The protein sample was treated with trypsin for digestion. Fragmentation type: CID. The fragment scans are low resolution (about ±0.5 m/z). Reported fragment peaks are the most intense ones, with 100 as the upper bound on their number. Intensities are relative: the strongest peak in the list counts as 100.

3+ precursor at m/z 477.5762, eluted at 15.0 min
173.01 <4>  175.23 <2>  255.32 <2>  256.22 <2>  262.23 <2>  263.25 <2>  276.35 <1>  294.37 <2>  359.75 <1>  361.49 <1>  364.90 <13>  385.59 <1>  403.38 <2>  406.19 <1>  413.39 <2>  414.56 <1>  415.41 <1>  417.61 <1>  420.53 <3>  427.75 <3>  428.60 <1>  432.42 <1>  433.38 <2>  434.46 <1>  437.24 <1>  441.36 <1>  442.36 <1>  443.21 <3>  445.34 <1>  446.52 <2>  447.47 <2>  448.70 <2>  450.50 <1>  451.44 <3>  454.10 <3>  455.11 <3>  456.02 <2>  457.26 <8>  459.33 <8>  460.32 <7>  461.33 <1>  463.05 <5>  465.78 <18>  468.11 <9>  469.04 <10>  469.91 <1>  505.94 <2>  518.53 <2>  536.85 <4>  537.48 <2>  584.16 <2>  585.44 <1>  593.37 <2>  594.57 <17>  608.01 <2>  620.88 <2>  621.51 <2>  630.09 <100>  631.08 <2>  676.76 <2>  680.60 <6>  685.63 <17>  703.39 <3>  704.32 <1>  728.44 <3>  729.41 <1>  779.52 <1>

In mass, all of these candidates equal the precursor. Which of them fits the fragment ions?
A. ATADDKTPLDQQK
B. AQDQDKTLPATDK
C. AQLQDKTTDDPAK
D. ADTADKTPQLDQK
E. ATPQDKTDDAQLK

The answer is A, ATADDKTPLDQQK.

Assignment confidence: very high
Ions assigned: 728.44 is y6+, 364.90 is y6++, 536.85 is y9++, 594.57 is y10++, 630.09 is y11++, 680.60 is y12++, 173.01 is b2+, 703.39 is b7+, 704.32 is b7+ M+1, 729.41 is y6+ M+1